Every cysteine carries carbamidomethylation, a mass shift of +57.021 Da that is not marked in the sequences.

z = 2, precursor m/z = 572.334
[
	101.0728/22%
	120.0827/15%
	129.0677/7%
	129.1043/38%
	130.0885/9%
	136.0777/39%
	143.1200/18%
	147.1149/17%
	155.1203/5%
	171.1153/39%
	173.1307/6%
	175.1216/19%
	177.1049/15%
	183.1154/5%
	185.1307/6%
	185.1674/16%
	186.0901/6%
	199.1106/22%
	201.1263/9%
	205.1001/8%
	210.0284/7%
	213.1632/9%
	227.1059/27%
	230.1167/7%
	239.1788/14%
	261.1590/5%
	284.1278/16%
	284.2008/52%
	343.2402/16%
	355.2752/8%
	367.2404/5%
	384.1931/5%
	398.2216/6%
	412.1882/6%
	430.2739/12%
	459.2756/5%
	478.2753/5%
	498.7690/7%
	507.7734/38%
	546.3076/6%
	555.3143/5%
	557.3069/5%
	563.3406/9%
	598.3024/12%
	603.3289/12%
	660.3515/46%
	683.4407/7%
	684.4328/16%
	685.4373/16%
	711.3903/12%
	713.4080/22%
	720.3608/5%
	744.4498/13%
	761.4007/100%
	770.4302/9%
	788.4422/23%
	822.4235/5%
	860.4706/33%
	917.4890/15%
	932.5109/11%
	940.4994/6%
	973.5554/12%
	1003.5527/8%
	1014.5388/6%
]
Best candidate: VALVTGGSGGIGR (99%)
Mods: none
Bonds covered: 8 of 12
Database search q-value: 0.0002
From protein: 3-ketoacyl-ACP reductase (BTBSAS_20121, A0A1D2LYM8)
Position in protein: 10-22
Protein's organism: Brochothrix thermosphacta
Residues the ladder does not order: V1-A2, G9-G12
Explained peaks:
* 761.40 = y9
* 284.20 = b3
* 660.35 = y8
* 171.12 = b2
* 860.47 = y10
* 175.12 = y1
* 143.12 = a2
* 603.33 = y7
* 973.56 = y11
* 546.31 = y6
* 459.28 = y5
* 478.28 = y11-H2O 2+

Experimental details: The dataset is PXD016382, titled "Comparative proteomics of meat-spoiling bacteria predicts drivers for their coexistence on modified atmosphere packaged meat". Conditions of this sample: material: bacterial cells; medium: meat simulation medium; time: exponential growth phase. Protease for the digest: trypsin. Instrument and fragmentation method: Q Exactive HF-X, HCD.